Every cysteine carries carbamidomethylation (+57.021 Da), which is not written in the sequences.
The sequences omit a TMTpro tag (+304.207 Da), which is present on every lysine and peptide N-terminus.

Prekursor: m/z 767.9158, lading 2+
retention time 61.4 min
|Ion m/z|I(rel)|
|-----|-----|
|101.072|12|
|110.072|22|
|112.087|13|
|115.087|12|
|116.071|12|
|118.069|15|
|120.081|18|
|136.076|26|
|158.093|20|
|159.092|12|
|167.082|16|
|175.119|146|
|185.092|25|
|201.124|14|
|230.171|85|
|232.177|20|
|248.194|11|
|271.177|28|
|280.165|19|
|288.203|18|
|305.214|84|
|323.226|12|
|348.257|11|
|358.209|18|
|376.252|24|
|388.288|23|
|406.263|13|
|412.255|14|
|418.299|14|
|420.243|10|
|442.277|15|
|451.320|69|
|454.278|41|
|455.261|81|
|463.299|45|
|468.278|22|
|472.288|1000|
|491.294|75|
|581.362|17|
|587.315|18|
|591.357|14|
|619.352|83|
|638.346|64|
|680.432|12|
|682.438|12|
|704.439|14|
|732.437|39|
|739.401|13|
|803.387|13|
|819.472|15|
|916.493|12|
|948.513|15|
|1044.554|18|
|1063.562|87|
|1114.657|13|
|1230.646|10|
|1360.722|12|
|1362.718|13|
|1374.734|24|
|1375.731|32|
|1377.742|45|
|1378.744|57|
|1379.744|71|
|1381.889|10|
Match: WQISEDPSLR
P(correct): 99%
Mods: only the fixed ones | Elemental formula: C62[13C]7H108N16[15N]2O21 | Monoisotopic mass: 1533.8112 Da | Precursor mass error: +3.8 ppm | Explained intensity: 65% | Backbone bonds with an ion: 8 of 9 | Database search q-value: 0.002 | Neutral mass: 1533.817 Da | Order taken from the database: P7-S8
Peak assignments: Imm-Q (101.072); Imm-R-NH3 (112.087); y1-NH3 (158.093); Imm-W (159.092); PS-H2O internal (167.082); y1 (175.119); PS internal (185.092); IS internal (201.124); y2-NH3 (271.177); y2 (288.203); whole tag (305.214); y3-NH3 (358.209); y4-H2O (454.278); y4-NH3 (455.261); a1 (463.299); y4 (472.288); b1 (491.294); y5 (587.315); a2 (591.357); b2 (619.352); a3 (704.439); b3 (732.437); y7 (803.387); b4 (819.472); b5 (948.513)

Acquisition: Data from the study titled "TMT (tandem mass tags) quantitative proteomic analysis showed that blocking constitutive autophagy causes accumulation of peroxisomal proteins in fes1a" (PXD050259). The sample under study is from Arabidopsis thaliana. Experimental condition: material: seedlings; medium: MS solid medium. Peptides were produced with trypsin as the protease. Spectra were acquired by HCD fragmentation; the instrument was Q Exactive HF.